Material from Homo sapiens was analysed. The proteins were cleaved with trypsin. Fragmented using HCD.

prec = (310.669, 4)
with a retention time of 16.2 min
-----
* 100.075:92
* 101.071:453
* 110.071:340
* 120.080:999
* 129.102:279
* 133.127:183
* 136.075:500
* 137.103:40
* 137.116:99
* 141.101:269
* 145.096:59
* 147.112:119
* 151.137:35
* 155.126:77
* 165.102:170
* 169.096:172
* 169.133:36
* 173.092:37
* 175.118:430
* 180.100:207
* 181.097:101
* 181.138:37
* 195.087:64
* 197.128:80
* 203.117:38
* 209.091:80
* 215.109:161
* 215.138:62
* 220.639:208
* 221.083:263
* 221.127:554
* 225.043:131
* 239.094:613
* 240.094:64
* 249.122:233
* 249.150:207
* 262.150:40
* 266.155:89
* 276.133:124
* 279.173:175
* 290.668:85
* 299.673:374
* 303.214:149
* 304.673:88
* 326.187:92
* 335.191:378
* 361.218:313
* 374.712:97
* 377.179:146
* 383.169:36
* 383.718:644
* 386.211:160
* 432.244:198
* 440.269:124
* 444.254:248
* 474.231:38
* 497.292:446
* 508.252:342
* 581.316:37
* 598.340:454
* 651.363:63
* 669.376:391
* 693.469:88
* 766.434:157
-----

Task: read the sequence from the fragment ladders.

The precursor at m/z 310.669 with charge 4+ has a neutral mass of 1238.647 Da.

y-ion ladder, read starting at the C-terminus, from H2O plus a proton (19.018):
y1 175.118: +156.100 = R
y2 303.214: +128.096 = K
y3 440.269: +137.055 = H
y4 497.292: +57.023 = G
y5 598.340: +101.048 = T
y6 669.376: +71.036 = A
y7 766.434: +97.058 = P
From: last y ion; to: whole peptide (MH+); difference: 473.22 = an unresolved gap

Starting from a proton (1.007), the b series reads from the N-terminus:
b2 249.122: +248.115 = maybe F + T; order not shown
b3 377.179: +128.057 = Q
b4 474.231: +97.052 = P

These singly charged ions give only part of the sequence: {248.115}QPPATGHKR.

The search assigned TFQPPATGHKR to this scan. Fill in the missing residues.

248.115: TF, 248.116 by calculation
Its calculated mass is 1238.652 Da, and the precursor gives 1238.647.

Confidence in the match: very strong, 99%
Marked peaks: immonium F = 120.080, y7(2+) = 383.718, a2 = 221.127, y5 = 598.340, immonium Q = 101.071, y4 = 497.292, y1 = 175.118, y6 = 669.376, y6(2+) = 335.191, y5(2+) = 299.673, immonium H = 110.071, internal-PA-CO = 141.101, b2 = 249.122, y3(2+) = 220.639, y4(2+) = 249.150, y8(2+) = 432.244, internal-PA = 169.096, y7 = 766.434, y2 = 303.214, b3 = 377.179, internal-FQ = 276.133, y3 = 440.269, y7-H2O(2+) = 374.712, y6-H2O(2+) = 326.187, y5-H2O(2+) = 290.668, internal-GH = 195.087, y6-H2O = 651.363, internal-AT-CO = 145.096, b4 = 474.231, internal-AT = 173.092, y5-NH3 = 581.316